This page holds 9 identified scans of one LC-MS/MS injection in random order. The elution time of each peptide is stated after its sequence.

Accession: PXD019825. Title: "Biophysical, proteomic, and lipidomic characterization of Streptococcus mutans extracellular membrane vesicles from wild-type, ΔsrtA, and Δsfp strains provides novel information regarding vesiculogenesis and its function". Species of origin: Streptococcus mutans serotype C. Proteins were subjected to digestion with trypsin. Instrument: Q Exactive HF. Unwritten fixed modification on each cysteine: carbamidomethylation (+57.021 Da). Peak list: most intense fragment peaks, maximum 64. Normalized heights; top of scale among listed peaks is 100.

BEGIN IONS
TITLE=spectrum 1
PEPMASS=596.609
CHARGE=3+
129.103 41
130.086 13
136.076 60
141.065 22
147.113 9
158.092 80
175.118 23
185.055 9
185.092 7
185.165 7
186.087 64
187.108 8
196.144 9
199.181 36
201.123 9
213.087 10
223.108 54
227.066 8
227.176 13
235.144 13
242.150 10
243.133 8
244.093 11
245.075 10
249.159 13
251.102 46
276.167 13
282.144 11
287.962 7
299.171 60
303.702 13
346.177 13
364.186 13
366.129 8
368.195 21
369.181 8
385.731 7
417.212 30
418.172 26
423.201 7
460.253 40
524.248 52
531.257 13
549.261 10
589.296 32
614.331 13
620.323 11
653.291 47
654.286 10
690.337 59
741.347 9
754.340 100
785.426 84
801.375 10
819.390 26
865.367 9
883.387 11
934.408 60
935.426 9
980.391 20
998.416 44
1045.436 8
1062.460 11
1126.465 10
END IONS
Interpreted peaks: 175.118: y1+ +R | 276.167: y2+ +T | 423.201: y3+ +M[+15.9949] | 524.248: y4+ +T | 653.291: y5+ +E | 754.340: y6+ +T | 883.387: y7+ +E | 998.416: y8+ +D | 1126.465: y9+ +Q | 186.087: b2+ +NA | 299.171: b3+ +I | 549.261: b5+ +SY | 460.253: y4-CH4SO+ | 589.296: y5-CH4SO+ | 690.337: y6-CH4SO+ | 865.367: y7-H2O+ | 934.408: y8-CH4SO+ | 980.391: y8-H2O+ | 282.144: b3-NH3+ | 368.195: b4-H2O+ | 369.181: b4-NH3+ | 531.257: b5-H2O+ | 158.092: a2+ | 201.123: internal-IS | 223.108: internal-SY-CO | 227.066: internal-DE-H2O | 242.150: internal-LQ | 244.093: internal-QD | 245.075: internal-DE | 251.102: internal-SY | 346.177: internal-ISY-H2O | 364.186: internal-ISY | 136.076: Y immonium
Sequences that fit:
#1 NAISYLQDETETM[+15.9949]TR, 0.99
RT (min): 62.2

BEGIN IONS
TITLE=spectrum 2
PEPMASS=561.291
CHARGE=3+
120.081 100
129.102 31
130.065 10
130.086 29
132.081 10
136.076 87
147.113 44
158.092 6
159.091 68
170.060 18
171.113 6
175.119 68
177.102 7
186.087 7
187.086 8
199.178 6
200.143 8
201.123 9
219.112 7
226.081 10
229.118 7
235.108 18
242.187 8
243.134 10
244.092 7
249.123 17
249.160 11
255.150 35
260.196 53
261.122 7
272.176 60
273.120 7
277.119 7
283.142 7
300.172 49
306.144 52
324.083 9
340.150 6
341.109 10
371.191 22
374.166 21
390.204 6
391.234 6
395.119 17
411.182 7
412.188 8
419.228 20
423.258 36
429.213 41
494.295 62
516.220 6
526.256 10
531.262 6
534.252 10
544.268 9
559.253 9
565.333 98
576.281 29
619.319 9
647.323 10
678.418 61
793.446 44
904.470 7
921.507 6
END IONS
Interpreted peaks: 147.113: y1+ +K | 260.196: y2+ +I | 423.258: y3+ +Y | 494.295: y4+ +A | 565.333: y5+ +A | 678.418: y6+ +L | 793.446: y7+ +D | 921.507: y8+ +Q | 300.172: b2+ +WL | 429.213: b3+ +E | 576.281: b4+ +F | 647.323: b5+ +A | 129.102: y1-H2O+ | 130.086: y1-NH3+ | 242.187: y2-H2O+ | 904.470: y8-NH3+ | 272.176: a2+ | 619.319: a5+ | 158.092: internal-AN-CO | 186.087: internal-AN | 201.123: internal-DL-CO | 219.112: internal-FA | 229.118: internal-DL | 235.108: internal-AY | 243.134: internal-LE | 244.092: internal-QD | 249.123: internal-EF-CO | 277.119: internal-EF | 306.144: internal-AAY | 371.191: internal-DLAA | 390.204: internal-LEF | 419.228: internal-LAAY | 120.081: F immonium | 136.076: Y immonium | 159.091: W immonium
Sequences that fit:
#1 WLEFANQDLAAYIK, 0.99
RT (min): 110.2

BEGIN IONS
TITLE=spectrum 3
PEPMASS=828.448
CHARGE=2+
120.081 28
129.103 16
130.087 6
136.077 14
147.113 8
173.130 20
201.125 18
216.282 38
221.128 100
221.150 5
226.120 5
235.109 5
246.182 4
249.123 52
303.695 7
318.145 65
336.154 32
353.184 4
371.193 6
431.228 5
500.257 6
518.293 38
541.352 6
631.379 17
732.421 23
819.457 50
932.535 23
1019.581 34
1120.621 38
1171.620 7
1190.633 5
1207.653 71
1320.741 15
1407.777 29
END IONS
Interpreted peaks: 147.113: y1+ +K | 246.182: y2+ +V | 518.293: y5+ +SNA | 631.379: y6+ +I | 732.421: y7+ +T | 819.457: y8+ +S | 932.535: y9+ +L | 1019.581: y10+ +S | 1120.621: y11+ +T | 1207.653: y12+ +S | 1320.741: y13+ +L | 1407.777: y14+ +S | 249.123: b2+ +TF | 336.154: b3+ +S | 129.103: y1-H2O+ | 130.087: y1-NH3+ | 1190.633: y12-NH3+ | 318.145: b3-H2O+ | 431.228: b4-H2O+ | 221.128: a2+ | 173.130: internal-SL-CO | 201.125: internal-SL | 235.109: internal-FS | 120.081: F immonium
Sequences that fit:
#1 TFSLSTSLSTISNAVK, 0.99
RT (min): 95.4

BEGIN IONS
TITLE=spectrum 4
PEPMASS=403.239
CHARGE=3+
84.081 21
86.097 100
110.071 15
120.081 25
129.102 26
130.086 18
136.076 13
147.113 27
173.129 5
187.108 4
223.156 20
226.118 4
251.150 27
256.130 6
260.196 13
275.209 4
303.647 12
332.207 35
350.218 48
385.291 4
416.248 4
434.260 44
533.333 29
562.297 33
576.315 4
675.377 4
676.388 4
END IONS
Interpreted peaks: 147.113: y1+ +K | 260.196: y2+ +I | 434.260: y4+ +SS | 533.333: y5+ +V | 251.150: b2+ +HI | 350.218: b3+ +V | 562.297: b5+ +PD | 675.377: b6+ +I | 129.102: y1-H2O+ | 130.086: y1-NH3+ | 416.248: y4-H2O+ | 332.207: b3-H2O+ | 223.156: a2+ | 187.108: internal-VS | 84.081: K-NH3 immonium | 86.097: L/I immonium | 110.071: H immonium
Sequences that fit:
#1 HIVPDIVSSIK, 0.99
RT (min): 56.5

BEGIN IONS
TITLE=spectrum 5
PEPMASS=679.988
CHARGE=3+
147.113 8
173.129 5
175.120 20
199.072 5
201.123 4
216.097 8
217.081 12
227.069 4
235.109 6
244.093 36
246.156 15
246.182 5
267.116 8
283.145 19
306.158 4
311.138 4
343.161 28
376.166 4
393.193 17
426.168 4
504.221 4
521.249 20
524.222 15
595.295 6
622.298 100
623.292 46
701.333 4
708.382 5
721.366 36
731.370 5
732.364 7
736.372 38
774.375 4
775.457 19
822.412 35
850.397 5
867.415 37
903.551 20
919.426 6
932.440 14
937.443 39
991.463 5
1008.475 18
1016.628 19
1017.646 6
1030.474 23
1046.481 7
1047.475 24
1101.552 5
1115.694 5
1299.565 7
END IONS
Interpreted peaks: 175.120: y1+ +R | 306.158: y2+ +M | 393.193: y3+ +S | 521.249: y4+ +Q | 622.298: y5+ +T | 721.366: y6+ +V | 822.412: y7+ +T | 937.443: y8+ +D | 1008.475: y9+ +A | 524.222: b5+ | 623.292: b6+ +V | 736.372: b7+ +I | 867.415: b8+ +M | 1030.474: b9+ +Y | 376.166: y3-NH3+ | 504.221: y4-NH3+ | 919.426: y8-H2O+ | 991.463: y9-NH3+ | 850.397: b8-NH3+ | 1299.565: b12-H2O+ | 595.295: a6+ | 708.382: a7+ | 173.129: internal-TV-CO | 199.072: internal-DT-H2O | 201.123: internal-TV | 216.097: internal-SQ | 217.081: internal-DT | 235.109: internal-YA
Sequences that fit:
#1 NSQGHVIMYADTVTQSMR, 0.99
RT (min): 57.1

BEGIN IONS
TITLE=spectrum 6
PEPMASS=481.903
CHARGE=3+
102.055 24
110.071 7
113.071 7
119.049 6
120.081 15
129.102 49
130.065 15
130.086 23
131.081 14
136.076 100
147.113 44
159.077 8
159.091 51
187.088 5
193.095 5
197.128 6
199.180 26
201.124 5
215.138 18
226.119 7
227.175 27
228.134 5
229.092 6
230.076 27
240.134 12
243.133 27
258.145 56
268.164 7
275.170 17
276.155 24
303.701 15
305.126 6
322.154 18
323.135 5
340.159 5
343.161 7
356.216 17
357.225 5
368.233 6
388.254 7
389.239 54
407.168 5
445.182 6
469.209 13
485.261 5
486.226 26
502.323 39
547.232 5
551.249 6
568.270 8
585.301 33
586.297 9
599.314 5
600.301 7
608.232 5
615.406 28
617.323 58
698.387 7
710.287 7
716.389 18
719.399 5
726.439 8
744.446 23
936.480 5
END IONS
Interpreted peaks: 147.113: y1+ +K | 275.170: y2+ +Q | 388.254: y3+ +L | 617.323: y5+ +DN | 716.389: y6+ +V | 936.480: y8+ +GY | 159.077: b2+ +GT | 129.102: y1-H2O+ | 130.086: y1-NH3+ | 258.145: y2-NH3+ | 599.314: y5-H2O+ | 600.301: y5-NH3+ | 698.387: y6-H2O+ | 547.232: b5-H2O+ | 710.287: b6-H2O+ | 131.081: a2+ | 343.161: internal-DNL | 407.168: internal-WYG | 136.076: Y immonium | 159.091: W immonium
Sequences that fit:
#1 GTWYGYVDNLQK, 0.99
Probably co-isolated: NNKEVLELILEK (3+), giving 229.092: b2+ | 276.155: y2+ | 389.239: y3+ | 486.226: b4+ | 502.323: y4+ | 585.301: b5+ | 615.406: y5+ | 744.446: y6+
RT (min): 71.8

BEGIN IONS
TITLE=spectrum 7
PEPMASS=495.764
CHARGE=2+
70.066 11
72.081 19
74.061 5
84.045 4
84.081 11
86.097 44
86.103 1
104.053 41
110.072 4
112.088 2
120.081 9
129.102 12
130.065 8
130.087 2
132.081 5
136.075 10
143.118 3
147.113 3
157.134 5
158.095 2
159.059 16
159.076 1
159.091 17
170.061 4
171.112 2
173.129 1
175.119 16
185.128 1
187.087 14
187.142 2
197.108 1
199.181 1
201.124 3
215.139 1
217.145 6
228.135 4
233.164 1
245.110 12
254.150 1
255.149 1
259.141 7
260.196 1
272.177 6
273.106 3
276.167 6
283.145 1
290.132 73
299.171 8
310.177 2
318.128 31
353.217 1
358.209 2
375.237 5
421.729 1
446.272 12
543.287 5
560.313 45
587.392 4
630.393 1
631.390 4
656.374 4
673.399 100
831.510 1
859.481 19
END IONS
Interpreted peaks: 175.119: y1+ +R | 276.167: y2+ +T | 375.237: y3+ +V | 446.272: y4+ +A | 560.313: y5+ +N | 673.399: y6+ +L | 859.481: y7+ +W | 318.128: b2+ +MW | 158.095: y1-NH3+ | 259.141: y2-NH3+ | 358.209: y3-NH3+ | 543.287: y5-NH3+ | 656.374: y6-NH3+ | 421.729: y7-NH3++ | 290.132: a2+ | 143.118: internal-AV-CO | 171.112: internal-AV | 173.129: internal-VT-CO | 201.124: internal-VT | 228.135: internal-LN | 299.171: internal-LNA | 72.081: V immonium | 74.061: T immonium | 86.097: L/I immonium | 104.053: M immonium | 112.088: R-NH3 immonium | 159.091: W immonium
Sequences that fit:
#1 MWLNAVTR, 0.99
RT (min): 56.0

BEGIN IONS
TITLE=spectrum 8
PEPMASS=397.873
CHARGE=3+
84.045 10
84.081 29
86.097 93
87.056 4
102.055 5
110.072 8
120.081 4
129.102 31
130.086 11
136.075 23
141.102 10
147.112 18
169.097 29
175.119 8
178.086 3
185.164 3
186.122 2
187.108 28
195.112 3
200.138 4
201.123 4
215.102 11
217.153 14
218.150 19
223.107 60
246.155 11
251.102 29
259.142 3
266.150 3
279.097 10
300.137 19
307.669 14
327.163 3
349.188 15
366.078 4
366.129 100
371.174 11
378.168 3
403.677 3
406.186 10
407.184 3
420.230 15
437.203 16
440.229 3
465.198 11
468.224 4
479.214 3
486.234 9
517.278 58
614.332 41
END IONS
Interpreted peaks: 147.112: y1+ +K | 218.150: y2+ +A | 349.188: y3+ +M | 420.230: y4+ +A | 517.278: y5+ +P | 259.142: y5++ | 614.332: y6+ +P | 307.669: y6++ | 251.102: b2+ +SY | 366.129: b3+ +D | 465.198: b4+ +V | 129.102: y1-H2O+ | 130.086: y1-NH3+ | 200.138: y2-H2O+ | 201.123: y2-NH3+ | 223.107: a2+ | 437.203: a4+ | 141.102: internal-PA-CO | 169.097: internal-PA | 187.108: internal-DV-CO | 195.112: internal-PP | 215.102: internal-DV | 266.150: internal-PPA | 279.097: internal-YD | 300.137: internal-PAM | 371.174: internal-PAMA | 468.224: internal-PPAMA | 84.081: K-NH3 immonium | 86.097: L/I immonium | 136.075: Y immonium
Sequences that fit:
#1 SYDVLPPAMAK, 0.99
RT (min): 57.4

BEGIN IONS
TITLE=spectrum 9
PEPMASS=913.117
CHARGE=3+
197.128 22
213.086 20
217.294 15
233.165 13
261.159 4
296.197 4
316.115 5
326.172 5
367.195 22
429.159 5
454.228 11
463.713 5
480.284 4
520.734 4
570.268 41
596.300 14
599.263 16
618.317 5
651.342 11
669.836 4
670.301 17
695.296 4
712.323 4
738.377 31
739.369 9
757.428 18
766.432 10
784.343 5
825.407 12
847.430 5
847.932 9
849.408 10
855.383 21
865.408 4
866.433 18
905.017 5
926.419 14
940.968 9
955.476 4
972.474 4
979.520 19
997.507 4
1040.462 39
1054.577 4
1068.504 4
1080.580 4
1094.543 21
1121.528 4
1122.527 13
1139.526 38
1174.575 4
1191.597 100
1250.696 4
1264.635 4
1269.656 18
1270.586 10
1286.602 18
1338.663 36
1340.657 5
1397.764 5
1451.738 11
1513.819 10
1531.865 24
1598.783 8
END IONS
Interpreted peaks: 367.195: y3+ +GYK | 480.284: y4+ +I | 651.342: y6+ +GN | 326.172: y6++ | 738.377: y7+ +S | 866.433: y8+ +Q | 979.520: y9+ +L | 1094.543: y10+ +D | 1191.597: y11+ +P | 596.300: y11++ | 1338.663: y12+ +F | 669.836: y12++ | 1451.738: y13+ +I | 599.263: b6+ | 670.301: b7+ +A | 855.383: b9+ +GQ | 926.419: b10+ +A | 1040.462: b11+ +N | 1139.526: b12+ +V | 1286.602: b13+ +F | 849.408: y8-NH3+ | 1174.575: y11-NH3+ | 997.507: y18-NH3++ | 1121.528: b12-H2O+ | 213.086: internal-PD | 233.165: internal-FI-CO | 261.159: internal-FI | 429.159: internal-PESD | 454.228: internal-PDLQ
Sequences that fit:
#1 APESDVAGQANVFIFPDLQSGNIGYK, 0.95
RT (min): 110.7